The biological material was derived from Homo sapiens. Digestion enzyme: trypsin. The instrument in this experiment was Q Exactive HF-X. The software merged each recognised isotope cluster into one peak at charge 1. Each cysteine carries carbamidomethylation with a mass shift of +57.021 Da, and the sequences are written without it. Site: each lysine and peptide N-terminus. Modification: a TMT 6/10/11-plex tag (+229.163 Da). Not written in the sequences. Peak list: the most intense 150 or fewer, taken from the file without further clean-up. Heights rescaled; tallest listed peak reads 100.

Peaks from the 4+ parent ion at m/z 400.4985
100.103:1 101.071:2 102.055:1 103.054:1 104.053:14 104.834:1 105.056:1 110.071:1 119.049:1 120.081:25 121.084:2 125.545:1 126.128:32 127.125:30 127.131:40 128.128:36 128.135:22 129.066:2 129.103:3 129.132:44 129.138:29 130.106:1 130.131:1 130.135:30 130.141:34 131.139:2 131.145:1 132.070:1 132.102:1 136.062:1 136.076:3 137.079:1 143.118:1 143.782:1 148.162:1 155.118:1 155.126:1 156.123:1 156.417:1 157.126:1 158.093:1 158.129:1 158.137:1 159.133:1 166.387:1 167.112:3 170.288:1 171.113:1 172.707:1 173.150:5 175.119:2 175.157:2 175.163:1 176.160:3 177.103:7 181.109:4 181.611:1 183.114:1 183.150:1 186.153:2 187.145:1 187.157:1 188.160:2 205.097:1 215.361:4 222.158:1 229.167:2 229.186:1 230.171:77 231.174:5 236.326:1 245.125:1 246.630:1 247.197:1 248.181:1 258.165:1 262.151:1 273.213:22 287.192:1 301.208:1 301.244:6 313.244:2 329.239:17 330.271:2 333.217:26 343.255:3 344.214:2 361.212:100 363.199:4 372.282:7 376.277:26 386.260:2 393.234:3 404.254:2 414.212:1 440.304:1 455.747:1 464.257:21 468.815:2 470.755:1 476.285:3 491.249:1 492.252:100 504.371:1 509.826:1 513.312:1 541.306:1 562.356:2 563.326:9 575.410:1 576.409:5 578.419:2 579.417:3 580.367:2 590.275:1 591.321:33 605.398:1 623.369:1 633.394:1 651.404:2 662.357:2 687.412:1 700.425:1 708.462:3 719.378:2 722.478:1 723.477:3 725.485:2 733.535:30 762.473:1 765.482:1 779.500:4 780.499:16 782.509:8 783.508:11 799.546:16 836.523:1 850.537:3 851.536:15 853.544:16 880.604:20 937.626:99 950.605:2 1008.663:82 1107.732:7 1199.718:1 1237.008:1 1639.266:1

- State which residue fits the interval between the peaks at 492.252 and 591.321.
  The gap comes to 99.069. The residue that fits is valine (V), residue mass 99.068.

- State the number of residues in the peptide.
  A total of 8 residues.

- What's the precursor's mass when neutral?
  Mass (neutral) 1597.965 Da, computed as (m/z − 1.00728) × 4.

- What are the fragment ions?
  AG-CO internal (101.07), immonium M (104.05), immonium M isotope (105.06), immonium F (120.08), immonium F isotope (121.08), reporter ion (126.13), reporter ion (127.13), reporter ion (127.13), reporter ion (128.13), reporter ion (128.14), AG internal (129.07), reporter ion (129.13), reporter ion (129.14), reporter ion (130.13), reporter ion (130.14), reporter ion (130.14), reporter ion (131.14), reporter ion (131.15), VA-CO internal (143.12), VA internal (171.11), GF-CO internal (177.10), GF internal (205.10), intact tag (230.17), intact tag isotope (231.17), a1 (333.22), b1 (361.21), y1 (376.28), a2 (464.26), b2 (492.25), GFK internal (562.36), a3 (563.33), b3 (591.32), AGFK internal (633.39), b4 (662.36), b5 (719.38), y2 (733.54), y3 (880.60), y4 (937.63), y5 (1008.66), y6 (1107.73)

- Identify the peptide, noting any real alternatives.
  MMVAGFKK (99%)

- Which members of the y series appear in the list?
  y1, y2, y3, y4, y5 and y6.

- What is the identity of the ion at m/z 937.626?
  The signal at m/z 937.626 corresponds to y4, namely the last 4 residues (GFKK), charge 1+.